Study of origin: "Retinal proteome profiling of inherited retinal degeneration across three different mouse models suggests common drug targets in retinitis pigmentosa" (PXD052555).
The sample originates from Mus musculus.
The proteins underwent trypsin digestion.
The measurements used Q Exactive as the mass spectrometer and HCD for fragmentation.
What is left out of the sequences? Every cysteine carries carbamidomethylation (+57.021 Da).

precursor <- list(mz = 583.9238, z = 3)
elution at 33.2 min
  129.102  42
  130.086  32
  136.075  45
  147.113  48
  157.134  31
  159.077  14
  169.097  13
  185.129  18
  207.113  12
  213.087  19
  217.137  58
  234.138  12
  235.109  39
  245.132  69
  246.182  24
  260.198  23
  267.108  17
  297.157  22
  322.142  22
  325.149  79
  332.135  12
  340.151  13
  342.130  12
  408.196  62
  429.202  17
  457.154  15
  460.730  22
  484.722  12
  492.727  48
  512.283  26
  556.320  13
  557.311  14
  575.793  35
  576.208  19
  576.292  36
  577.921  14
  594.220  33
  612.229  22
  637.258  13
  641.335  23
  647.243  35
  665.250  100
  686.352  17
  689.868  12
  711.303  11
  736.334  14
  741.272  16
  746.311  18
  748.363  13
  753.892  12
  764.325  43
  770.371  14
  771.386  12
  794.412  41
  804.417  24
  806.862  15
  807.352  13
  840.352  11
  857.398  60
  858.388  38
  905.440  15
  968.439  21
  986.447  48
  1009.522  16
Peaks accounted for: [(129.10, "y1-18"), (130.09, "y1-17"), (147.11, "y1"), (246.18, "y2"), (332.14, "b3-18"), (342.13, "internal-PDE"), (429.20, "y7^2+"), (484.72, "y8-18^2+"), (512.28, "y4"), (576.21, "b5-18"), (577.92, "precursor-18^3+"), (594.22, "b5"), (637.26, "a6"), (641.34, "y5"), (647.24, "b6-18"), (665.25, "b6"), (736.33, "a7"), (746.31, "b7-18"), (764.33, "b7"), (770.37, "y6"), (806.86, "y14^2+"), (857.40, "y7"), (968.44, "y8-18"), (986.45, "y8")]
Likeliest peptide: HPDEDAVESEEHEVK
Match probability: 99%
Formula: C72H108N20O31
Matched intensity: 40%
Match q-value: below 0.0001
Source protein: Serine/threonine-protein phosphatase 4 regulatory subunit 2 (Ppp4r2, Q0VGB7)
Protein positions: 232-246
Species: Mus musculus
Neutral mass: 1748.750 Da